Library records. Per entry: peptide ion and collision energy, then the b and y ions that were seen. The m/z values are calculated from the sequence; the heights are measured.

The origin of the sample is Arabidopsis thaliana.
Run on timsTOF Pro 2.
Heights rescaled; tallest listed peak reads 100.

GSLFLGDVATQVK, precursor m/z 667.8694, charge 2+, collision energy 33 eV
#1 [475.287,82] y4
#2 [645.393,32] y6
#3 [760.420,83] y7
#4 [817.441,100] y8
#5 [860.451,49] b9
#6 [930.525,16] y9
#7 [1077.594,42] y10

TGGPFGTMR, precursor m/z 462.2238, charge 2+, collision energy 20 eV
#1 [306.159,36] y2
#2 [313.151,76] b4
#3 [407.207,91] y3
#4 [464.229,74] y4
#5 [611.297,84] y5
#6 [708.350,100] y6
#7 [765.371,62] y7
#8 [822.393,39] y8

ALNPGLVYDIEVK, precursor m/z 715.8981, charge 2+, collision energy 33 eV
#1 [299.171,100] b3
#2 [375.224,45] y3
#3 [488.308,68] y4
#4 [566.330,51] b6
#5 [603.335,60] y5
#6 [766.398,64] y6
#7 [865.467,91] y7
#8 [978.551,35] y8
#9 [1035.572,96] y9
#10 [1132.625,75] y10
#11 [1246.668,57] y11